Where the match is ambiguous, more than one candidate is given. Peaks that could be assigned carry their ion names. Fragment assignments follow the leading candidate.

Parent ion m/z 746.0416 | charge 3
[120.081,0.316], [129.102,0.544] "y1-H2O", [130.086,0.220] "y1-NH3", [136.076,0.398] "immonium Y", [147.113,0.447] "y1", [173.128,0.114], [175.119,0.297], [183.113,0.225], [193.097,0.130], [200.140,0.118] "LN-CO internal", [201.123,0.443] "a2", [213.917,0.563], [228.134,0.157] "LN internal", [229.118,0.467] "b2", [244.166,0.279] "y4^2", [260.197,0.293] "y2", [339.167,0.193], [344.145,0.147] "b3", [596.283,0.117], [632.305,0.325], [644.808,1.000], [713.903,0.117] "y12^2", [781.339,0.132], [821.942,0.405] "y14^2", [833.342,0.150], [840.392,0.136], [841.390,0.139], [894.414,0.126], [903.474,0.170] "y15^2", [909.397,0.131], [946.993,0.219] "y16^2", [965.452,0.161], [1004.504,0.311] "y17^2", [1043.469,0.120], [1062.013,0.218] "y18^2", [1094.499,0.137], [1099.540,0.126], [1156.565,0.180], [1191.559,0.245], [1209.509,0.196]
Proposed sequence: LDDSYSEAVRQNEELNLLK
ID confidence: 0.99
Next best: -
Chemical formula: C95H154N26O36 | Error: +0.5 ppm | Intensity explained: 48% | Bond coverage: 9 of 18 | Organism: Homo sapiens

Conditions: Recorded for this sample: material: SDS-PAGE gel band of immunoprecipitate; treatment: immunoprecipitation with monoclonal antibody; extract: antibody pull-down, in-gel digest. The digest was prepared with trypsin. Peptide fragmentation: HCD.